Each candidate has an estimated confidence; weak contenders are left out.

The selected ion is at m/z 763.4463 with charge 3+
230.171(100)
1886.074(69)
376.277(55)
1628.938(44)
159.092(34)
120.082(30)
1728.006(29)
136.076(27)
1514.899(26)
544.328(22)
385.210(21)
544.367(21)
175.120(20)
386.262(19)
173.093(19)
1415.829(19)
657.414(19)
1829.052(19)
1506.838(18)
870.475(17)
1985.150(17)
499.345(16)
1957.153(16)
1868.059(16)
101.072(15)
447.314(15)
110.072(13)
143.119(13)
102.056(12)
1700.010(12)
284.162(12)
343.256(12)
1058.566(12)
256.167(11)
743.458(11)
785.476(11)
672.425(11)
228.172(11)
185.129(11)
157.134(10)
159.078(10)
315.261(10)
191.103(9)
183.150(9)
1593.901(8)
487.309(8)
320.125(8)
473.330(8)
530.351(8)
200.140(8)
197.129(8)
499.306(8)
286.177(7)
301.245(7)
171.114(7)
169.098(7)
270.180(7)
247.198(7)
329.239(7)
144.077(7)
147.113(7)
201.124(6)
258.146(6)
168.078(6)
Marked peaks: 191.103 = y2 +AT, 343.256 = b1 +(+229.16)-I, 544.328 = b3 +SN, 657.414 = b4 +L, 785.476 = b5 +Q, 1058.566 = b8 +TGD, 1415.829 = b9 +K(+229.16), 1514.899 = b10 +V, 1628.938 = b11 +N, 1728.006 = b12 +V, 1829.052 = b13 +T, 1886.074 = b14 +G, 1985.150 = b15 +V, 102.056 = y1-H2O, 173.093 = y2-H2O, 286.177 = y3-H2O, 1868.059 = b14-H2O, 315.261 = a1, 1700.010 = a12, 1957.153 = a15, 258.146 = internal-VTG, 270.180 = internal-GVL, 101.072 = Imm-Q, 230.171 = whole tag
Rank 1: (+229.16)-ISNLQTGDK(+229.16)VNVTGVLAT [0.99]
PTMs: a TMT 6/10/11-plex tag on the N-terminus and a TMT 6/10/11-plex tag on K9
Error: +0.8 ppm
Share of listed intensity explained: 49%
Bonds covered: 13 of 17
Protein match: Hypothetical lipoprotein (H16_B2304, Q0JYT8)
Location: 129-146
Species: Cupriavidus necator
Cleavage: one end was not made by the enzyme

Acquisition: Sample organism: Cupriavidus necator H16. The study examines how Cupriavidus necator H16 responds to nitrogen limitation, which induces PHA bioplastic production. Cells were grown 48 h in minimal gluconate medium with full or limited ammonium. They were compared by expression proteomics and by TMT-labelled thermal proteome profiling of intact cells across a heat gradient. Sample conditions: strain: H16; material: cells. Protease used: trypsin. Mass spectrometer used: Q Exactive. Processing: isotope clusters collapsed and converted to charge 1; other peaks left as measured.